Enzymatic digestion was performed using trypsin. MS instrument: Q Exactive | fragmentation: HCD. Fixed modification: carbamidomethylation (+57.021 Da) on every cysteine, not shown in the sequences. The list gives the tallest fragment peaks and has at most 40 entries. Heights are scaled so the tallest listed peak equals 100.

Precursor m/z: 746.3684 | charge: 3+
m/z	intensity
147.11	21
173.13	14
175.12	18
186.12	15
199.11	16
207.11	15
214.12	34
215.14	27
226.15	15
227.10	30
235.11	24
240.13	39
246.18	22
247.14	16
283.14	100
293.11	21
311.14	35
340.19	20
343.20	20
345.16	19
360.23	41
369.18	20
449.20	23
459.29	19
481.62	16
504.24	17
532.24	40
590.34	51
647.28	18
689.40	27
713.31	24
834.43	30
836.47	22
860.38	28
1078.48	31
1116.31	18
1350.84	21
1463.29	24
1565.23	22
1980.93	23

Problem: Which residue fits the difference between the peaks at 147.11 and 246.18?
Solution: Measured gap 99.07 versus residue mass 99.07: a match to valine (V).

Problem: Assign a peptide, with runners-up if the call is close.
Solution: FYEEKYPEIDSFVMVNVK [secure, 99%]

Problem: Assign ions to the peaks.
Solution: {"147.11": "y1", "246.18": "y2", "283.14": "a2", "311.14": "b2", "340.19": "internal-PEI", "343.20": "y3-NH3", "345.16": "internal-MVN", "360.23": "y3", "449.20": "internal-DSFV", "459.29": "y4", "590.34": "y5", "689.40": "y6", "836.47": "y7", "860.38": "b6"}

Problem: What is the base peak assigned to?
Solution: The signal at m/z 283.14 corresponds to a2, namely the first 2 residues (FY), charge 1+, minus CO.

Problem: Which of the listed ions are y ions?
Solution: y1, y2, y3, y4, y5, y6 and y7.

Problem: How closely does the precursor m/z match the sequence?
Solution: Using the theoretical m/z of 746.3660, one obtains an error of +3.2 ppm.

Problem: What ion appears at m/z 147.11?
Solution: The identity of the m/z 147.11 peak is y1: the last residue (K), charge 1+.